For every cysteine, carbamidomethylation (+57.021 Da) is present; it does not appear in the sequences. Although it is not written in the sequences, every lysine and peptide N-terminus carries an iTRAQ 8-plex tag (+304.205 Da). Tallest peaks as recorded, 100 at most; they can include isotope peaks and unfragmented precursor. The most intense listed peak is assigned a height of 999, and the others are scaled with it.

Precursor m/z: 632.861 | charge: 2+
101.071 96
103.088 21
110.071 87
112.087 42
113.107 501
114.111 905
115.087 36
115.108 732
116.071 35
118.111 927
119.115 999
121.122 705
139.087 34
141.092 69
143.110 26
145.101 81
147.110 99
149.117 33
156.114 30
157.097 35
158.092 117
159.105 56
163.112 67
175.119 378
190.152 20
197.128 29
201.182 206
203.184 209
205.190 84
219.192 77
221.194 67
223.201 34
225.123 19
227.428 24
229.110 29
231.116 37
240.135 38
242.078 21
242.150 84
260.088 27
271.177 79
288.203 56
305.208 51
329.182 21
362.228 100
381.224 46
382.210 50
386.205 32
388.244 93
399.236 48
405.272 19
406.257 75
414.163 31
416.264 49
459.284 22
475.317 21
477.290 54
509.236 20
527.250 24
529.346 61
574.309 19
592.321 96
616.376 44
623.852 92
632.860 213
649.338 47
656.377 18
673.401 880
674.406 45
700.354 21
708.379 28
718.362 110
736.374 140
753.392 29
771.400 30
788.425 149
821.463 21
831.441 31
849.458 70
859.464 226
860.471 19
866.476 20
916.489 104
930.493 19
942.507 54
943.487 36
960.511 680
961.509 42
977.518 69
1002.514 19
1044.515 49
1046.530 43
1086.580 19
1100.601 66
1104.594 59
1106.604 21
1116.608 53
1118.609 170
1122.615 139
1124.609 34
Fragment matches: y1 +R (175.12) | y2 +I (288.20) | y3 +Q (416.26) | y4 +L (529.35) | y5 +S (616.38) | y6 +G (673.40) | y7 +D (788.43) | y8 +A (859.46) | b1 +T (406.26) | b2 +A (477.29) | b3 +D (592.32) | b4 +G (649.34) | b5 +S (736.37) | b6 +L (849.46) | b7 +Q (977.52) | y1-17 (158.09) | y2-17 (271.18) | y3-17 (399.24) | y6-17 (656.38) | y7-17 (771.40) | y7-17^2 (386.21) | b2-18 (459.28) | b3-18 (574.31) | b5-18 (718.36) | b6-18 (831.44) | a5 (708.38) | a6 (821.46) | precursor-18^2 (623.85) | precursor^2 (632.86) | int DGS-18 (242.08) | int LQ (242.15) | int DGS (260.09) | int SLQ (329.18) | Imm-Q (101.07) | Imm-R-17 (112.09) | tag reporter (113.11) | tag reporter (114.11) | tag reporter (115.11) | tag reporter (118.11) | tag reporter (119.12) | tag reporter (121.12) | y6 M+1 (674.41) | y8 M+1 (860.47)
Putative peptide: TADGSLQIR (confidence 0.99)
Mods: only the fixed ones
Calculated monoisotopic mass: 1263.7090 Da
Explained intensity: 69%
Cleavages seen: 8 of 8
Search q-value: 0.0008
From protein: Fragile X messenger ribonucleoprotein 1 (FMR1, A0A452DKD5)
Protein's organism: Capra hircus
Neutral mass: 1263.707 Da
Residues the ladder does not order: none

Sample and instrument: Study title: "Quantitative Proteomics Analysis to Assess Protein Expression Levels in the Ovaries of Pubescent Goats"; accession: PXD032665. Sample species: Capra hircus. Sample conditions: strain: Anhui white goat; material: ovary; itraq mix: prepubertal and pubertal ovaries. Proteins were subjected to digestion with trypsin. These spectra were measured on Q Exactive HF.